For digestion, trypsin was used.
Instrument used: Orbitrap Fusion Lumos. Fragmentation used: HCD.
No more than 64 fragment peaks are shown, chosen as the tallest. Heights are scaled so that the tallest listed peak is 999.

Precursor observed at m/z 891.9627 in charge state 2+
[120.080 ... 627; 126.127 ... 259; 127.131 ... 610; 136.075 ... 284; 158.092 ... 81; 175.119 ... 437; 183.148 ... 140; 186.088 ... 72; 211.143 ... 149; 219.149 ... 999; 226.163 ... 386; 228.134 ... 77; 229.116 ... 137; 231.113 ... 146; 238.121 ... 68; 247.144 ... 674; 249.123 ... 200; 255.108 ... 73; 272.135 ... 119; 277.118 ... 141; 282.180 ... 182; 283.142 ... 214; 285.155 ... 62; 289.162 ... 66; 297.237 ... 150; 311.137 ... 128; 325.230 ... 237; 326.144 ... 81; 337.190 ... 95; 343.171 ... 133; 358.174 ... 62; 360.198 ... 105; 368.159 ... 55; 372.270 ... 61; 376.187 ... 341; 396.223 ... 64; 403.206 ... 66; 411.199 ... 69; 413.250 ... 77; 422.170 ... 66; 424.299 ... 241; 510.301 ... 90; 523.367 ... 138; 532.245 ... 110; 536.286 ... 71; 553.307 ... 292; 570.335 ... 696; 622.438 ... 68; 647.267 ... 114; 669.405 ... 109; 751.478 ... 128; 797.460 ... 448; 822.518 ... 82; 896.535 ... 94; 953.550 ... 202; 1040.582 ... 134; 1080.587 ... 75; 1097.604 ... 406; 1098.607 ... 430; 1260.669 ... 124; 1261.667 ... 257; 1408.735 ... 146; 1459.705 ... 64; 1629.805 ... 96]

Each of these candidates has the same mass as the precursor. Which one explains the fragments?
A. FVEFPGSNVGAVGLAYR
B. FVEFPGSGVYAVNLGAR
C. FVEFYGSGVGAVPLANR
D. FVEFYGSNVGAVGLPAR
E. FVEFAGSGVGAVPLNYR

Pick C, FVEFYGSGVGAVPLANR. Matching b and y ions: 4 for A, 4 for B, 13 for C, 7 for D and 4 for E.

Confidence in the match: very high, 99%
Fragment matches: 120.080 -> immonium F | 136.075 -> immonium Y | 158.092 -> y1-NH3 | 175.119 -> y1 | 183.148 -> int. PL-CO | 186.088 -> int. AN | 211.143 -> int. PL | 219.149 -> a2 | 228.134 -> int. VGA | 229.116 -> int. VE | 247.144 -> b2 | 249.123 -> int. EF-CO | 272.135 -> y2-NH3 | 277.118 -> int. EF | 282.180 -> int. PLA | 283.142 -> int. FY-CO | 285.155 -> int. GVGA | 289.162 -> y2 | 311.137 -> int. FY | 343.171 -> y3-NH3 | 358.174 -> b3-H2O | 360.198 -> y3 | 368.159 -> int. FYG | 376.187 -> b3 | 396.223 -> int. PLAN | 553.307 -> y5-NH3 | 570.335 -> y5 | 669.405 -> y6 | 797.460 -> y8 | 896.535 -> y9 | 953.550 -> y10 | 1040.582 -> y11 | 1080.587 -> y12-NH3 | 1097.604 -> y12 | 1098.607 -> y12 isotope | 1260.669 -> y13